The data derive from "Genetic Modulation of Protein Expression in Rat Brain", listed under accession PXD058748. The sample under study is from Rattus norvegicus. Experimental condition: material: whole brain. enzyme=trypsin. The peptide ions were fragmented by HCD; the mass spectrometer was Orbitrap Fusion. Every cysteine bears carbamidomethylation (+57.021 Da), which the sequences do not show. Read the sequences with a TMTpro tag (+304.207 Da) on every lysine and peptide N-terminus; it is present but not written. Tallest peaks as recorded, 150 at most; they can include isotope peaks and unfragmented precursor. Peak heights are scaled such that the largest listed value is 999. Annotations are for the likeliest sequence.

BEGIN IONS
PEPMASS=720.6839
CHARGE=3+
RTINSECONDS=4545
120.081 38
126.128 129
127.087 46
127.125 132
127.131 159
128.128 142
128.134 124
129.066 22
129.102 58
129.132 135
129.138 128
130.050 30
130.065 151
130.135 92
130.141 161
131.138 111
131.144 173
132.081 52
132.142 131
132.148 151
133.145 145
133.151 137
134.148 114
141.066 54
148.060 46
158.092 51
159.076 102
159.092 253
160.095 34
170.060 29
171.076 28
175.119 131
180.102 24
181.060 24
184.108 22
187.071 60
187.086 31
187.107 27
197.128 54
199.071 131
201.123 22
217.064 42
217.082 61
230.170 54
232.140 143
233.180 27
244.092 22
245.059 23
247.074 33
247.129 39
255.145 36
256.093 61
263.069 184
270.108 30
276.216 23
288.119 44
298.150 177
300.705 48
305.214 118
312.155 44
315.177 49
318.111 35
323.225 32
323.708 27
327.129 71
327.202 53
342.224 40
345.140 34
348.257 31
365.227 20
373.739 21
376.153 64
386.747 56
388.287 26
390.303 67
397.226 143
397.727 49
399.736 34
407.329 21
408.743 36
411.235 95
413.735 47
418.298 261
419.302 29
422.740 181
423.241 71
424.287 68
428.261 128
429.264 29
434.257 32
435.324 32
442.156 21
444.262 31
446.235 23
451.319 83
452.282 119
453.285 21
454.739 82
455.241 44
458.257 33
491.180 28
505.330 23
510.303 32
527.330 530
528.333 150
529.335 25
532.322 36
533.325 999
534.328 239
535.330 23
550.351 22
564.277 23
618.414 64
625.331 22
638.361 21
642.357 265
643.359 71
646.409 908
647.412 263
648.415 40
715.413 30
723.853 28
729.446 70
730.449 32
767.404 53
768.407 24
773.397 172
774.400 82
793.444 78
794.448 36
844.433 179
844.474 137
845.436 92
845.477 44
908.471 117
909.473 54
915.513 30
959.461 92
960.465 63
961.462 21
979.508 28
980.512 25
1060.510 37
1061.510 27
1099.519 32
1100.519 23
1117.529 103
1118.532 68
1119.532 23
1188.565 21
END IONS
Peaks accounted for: 126.128 reporter, 127.125 reporter, 127.131 reporter, 128.128 reporter, 128.134 reporter, 129.132 reporter, 129.138 reporter, 130.135 reporter, 130.141 reporter, 131.138 reporter, 131.144 reporter, 132.142 reporter, 132.148 reporter, 133.145 reporter, 133.151 reporter, 134.148 reporter, 158.092 y1-NH3, 175.119 y1, 232.140 y2, 244.092 internal-DAG, 270.108 internal-TDA-H2O, 288.119 internal-TDA, 305.214 whole tag, 345.140 internal-DAGT, 376.153 internal-DLM[Oxidation], 390.303 a1, 418.298 b1, 419.302 b1 M+1, 458.257 y4-H2O, 491.180 internal-DLM[Oxidation]D, 505.330 a2, 533.325 b2, 534.328 b2 M+1, 535.330 b2 M+2, 618.414 a3, 646.409 b3, 647.412 b3 M+1, 648.415 b3 M+2, 729.446 b4-CH4SO, 730.449 b4-CH4SO M+1, 773.397 y7-CH4SO, 774.400 y7-CH4SO M+1, 793.444 b4, 794.448 b4 M+1, 844.433 y8-CH4SO, 844.474 b5-CH4SO, 845.436 y8-CH4SO M+1, 845.477 b5-CH4SO M+1, 908.471 b5, 909.473 b5 M+1, 915.513 b6-CH4SO, 959.461 y9-CH4SO, 960.465 y9-CH4SO M+1, 961.462 y9-CH4SO M+2, 979.508 b6, 980.512 b6 M+1, 1060.510 y10-CH4SO, 1061.510 y10-CH4SO M+1, 1117.529 y11-CH4SO, 1118.532 y11-CH4SO M+1, 1119.532 y11-CH4SO M+2, 1188.565 y12-CH4SO
Peptide: LDLM[Oxidation]DAGTDAM[Oxidation]DVLMGR
Confidence in the match: leaning, 80%
Not ruled out: LDLM[Oxidation]DAGTDAMDVLM[Oxidation]GR [doubtful, 15%]
The fragments leave the site open.
From protein: Dynamin-1-like protein (Dnm1l, O35303); Position in protein: 230-246; Species: Rattus norvegicus; Measured neutral mass: 2159.030 Da